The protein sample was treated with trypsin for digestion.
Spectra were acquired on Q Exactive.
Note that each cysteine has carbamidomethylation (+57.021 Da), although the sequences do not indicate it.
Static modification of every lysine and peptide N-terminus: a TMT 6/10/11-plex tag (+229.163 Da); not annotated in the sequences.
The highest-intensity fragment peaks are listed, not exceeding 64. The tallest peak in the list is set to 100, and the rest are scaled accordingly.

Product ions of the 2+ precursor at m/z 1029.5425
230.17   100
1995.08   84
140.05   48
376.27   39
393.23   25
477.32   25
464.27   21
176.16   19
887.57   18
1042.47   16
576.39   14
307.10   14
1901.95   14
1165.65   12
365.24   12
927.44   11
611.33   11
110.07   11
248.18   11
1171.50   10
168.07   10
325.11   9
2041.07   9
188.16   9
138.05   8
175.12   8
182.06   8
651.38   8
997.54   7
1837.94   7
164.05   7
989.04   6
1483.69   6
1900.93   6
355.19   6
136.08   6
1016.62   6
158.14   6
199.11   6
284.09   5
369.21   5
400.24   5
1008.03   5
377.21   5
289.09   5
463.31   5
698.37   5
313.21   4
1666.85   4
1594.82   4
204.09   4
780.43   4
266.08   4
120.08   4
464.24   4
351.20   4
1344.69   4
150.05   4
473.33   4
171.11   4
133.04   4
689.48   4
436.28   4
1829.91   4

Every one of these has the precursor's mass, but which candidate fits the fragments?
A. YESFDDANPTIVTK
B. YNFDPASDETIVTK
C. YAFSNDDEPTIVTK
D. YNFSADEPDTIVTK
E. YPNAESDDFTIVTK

Option C, YAFSNDDEPTIVTK.

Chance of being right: 0.99
Peak labels:
- imm(F), 120.08
- imm(Y), 136.08
- whole tag, 230.17
- a1, 365.24
- y1, 376.27
- b1, 393.23
- a2, 436.28
- b2, 464.27
- y2, 477.32
- y3, 576.39
- b3, 611.33
- y4, 689.48
- b4, 698.37
- y6, 887.57
- b6, 927.44
- y7, 1016.62
- b7, 1042.47
- b8, 1171.50
- y12, 1594.82